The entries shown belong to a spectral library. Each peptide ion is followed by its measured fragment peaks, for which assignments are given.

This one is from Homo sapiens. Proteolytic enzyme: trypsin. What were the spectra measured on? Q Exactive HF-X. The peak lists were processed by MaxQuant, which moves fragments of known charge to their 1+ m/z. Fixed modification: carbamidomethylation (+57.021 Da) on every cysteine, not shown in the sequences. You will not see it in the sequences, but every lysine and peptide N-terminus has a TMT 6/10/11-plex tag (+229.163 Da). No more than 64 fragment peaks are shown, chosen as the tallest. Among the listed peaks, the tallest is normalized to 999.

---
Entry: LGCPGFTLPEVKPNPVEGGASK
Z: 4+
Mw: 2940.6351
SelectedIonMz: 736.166
masses: [110.0712, 120.0807, 136.0756, 155.0814, 169.1334, 175.1188, 179.0484, 197.1283, 212.1028, 227.1025, 230.1700, 231.1127, 313.2434, 315.2589, 326.1708, 343.2540, 376.2753, 385.1868, 386.2597, 400.2755, 457.3335, 463.3075, 469.2969, 532.3105, 534.3448, 560.3063, 591.3663, 648.3878, 655.4341, 657.3587, 672.4258, 683.4291, 714.3804, 743.4720, 759.4201, 777.4304, 780.4816, 833.4543, 861.4488, 876.5012, 894.5244, 917.4772, 918.4671, 944.4860, 962.4965, 973.5521, 991.5769, 1029.5739, 1075.5790, 1090.6469, 1125.6564, 1184.6473, 1219.6859, 1313.6342, 1471.7649, 1471.8523, 1541.9049, 1640.9751, 1709.9434, 1758.0022, 1770.0175, 1849.0492, 1867.0706, 1969.0966]
heights: [152, 479, 121, 53, 125, 60, 51, 59, 143, 131, 734, 97, 58, 48, 94, 121, 303, 250, 60, 56, 49, 300, 81, 145, 101, 869, 177, 418, 93, 109, 111, 579, 742, 362, 67, 443, 57, 168, 212, 66, 263, 46, 83, 526, 562, 253, 76, 56, 154, 72, 60, 273, 67, 57, 484, 108, 144, 86, 69, 197, 60, 72, 999, 102]
ion: [null, "imm F", null, "internal PG", "internal PV-CO", null, null, "internal PV", "internal PN", "internal PE", "intact tag", null, null, "a1", "internal PEV", "b1", "y1", null, null, "b2", "internal VK", "y2", null, "a3", "y3", "b3", "y4", "y5", null, "b4", null, "internal PEVK", "b5", null, "y6-H2O", "y6", "internal PEVKP", "a6", "b6", "y7", "internal PEVKPN", null, null, "b7-H2O", "b7", "y8", null, null, "b8", null, null, "y10", null, null, null, null, "y11", "y12", null, "b12", "y13", "y14-H2O", "y14", "b14"]
Confidence in the match: very strong, 99%

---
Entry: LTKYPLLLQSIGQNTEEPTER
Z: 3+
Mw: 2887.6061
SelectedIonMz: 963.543
masses: [101.0708, 175.1188, 186.0872, 198.0871, 213.2901, 216.0978, 230.1699, 311.1715, 315.2587, 324.2278, 343.2535, 359.2032, 444.3021, 458.2801, 485.2348, 502.2614, 631.3036, 760.3452, 773.5634, 801.5591, 806.4927, 860.5300, 861.3943, 936.6273, 945.5840, 958.4117, 975.4365, 1033.6790, 1061.6761, 1086.4686, 1103.4949, 1131.7191, 1143.4908, 1146.7648, 1160.5168, 1174.7595, 1259.8481, 1273.5975, 1287.8438, 1343.6075, 1360.6320, 1372.9326, 1400.9274, 1417.9540, 1471.6639, 1488.6899, 1500.9913, 1528.9865, 1572.0232, 1588.0193, 1598.0068, 1601.7717, 1616.0162, 1711.0905, 1714.8519, 1729.1021, 1786.1230, 1803.1484, 1924.9935, 1925.9907, 2714.4668, 2731.4858, 2871.5847, 2888.6140]
heights: [28, 139, 21, 18, 66, 26, 182, 24, 30, 21, 85, 48, 30, 25, 62, 319, 102, 51, 41, 176, 24, 25, 73, 172, 49, 36, 109, 30, 93, 28, 44, 23, 34, 283, 411, 847, 194, 112, 999, 30, 217, 52, 559, 125, 80, 131, 71, 484, 22, 30, 261, 96, 273, 75, 27, 20, 50, 25, 67, 151, 51, 192, 134, 190]
ion: ["imm Q", "y1", "internal GQ", "internal QS-H2O", null, "internal QS", "intact tag", null, "a1", "internal PLL", "b1", null, "b2", null, "y4-NH3", "y4", "y5", "y6", "a3", "b3", null, null, "y7", null, null, "y8-NH3", "y8", "a5", "b5", "y9-NH3", "y9", null, "y10-NH3", "a6", "y10", "b6", "a7", "y11", "b7", "y12-NH3", "y12", "a8", "b8", null, "y13-NH3", "y13", "a9", "b9", null, "a10", "b10-H2O", "y14", "b10", "b11-H2O", "y15", "b11", "b12", null, "y17", "y17 13C", null, null, null, "precursor"]
Confidence in the match: very strong, 99%